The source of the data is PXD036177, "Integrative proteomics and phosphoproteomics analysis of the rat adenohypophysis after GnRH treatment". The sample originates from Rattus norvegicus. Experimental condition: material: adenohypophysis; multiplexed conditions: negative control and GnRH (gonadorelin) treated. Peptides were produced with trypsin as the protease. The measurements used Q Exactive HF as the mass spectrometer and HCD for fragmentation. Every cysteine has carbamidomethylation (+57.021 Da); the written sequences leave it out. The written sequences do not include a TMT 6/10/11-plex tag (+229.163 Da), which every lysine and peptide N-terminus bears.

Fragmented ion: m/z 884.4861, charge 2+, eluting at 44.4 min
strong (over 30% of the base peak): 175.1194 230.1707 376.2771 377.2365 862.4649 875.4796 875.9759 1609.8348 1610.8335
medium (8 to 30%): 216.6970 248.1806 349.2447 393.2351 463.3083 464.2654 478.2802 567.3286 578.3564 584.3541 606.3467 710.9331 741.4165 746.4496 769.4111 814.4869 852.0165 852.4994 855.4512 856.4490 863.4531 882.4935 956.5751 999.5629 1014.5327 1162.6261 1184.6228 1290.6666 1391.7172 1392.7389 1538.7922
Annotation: 175.1194 is y1, 230.1707 is cleaved tag, 349.2447 is a1, 377.2365 is b1, 567.3286 is y5-17, 578.3564 is a3, 584.3541 is y5, 606.3467 is b3, 741.4165 is a4, 769.4111 is b4, 875.4796 is p-18(2+), 875.9759 is p-17(2+), 882.4935 is b5, 999.5629 is y9, 1162.6261 is y10, 1184.6228 is b8, 1391.7172 is y12
Best candidate: FTQYLSTNPALQR (99%)
Share of listed intensity explained: 52%; Backbone bonds with an ion: 6 of 12; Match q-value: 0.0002; Observed mass: 1766.958 Da; Residues whose order the peaks leave open: T2-Q3, S6-N8, P9-Q12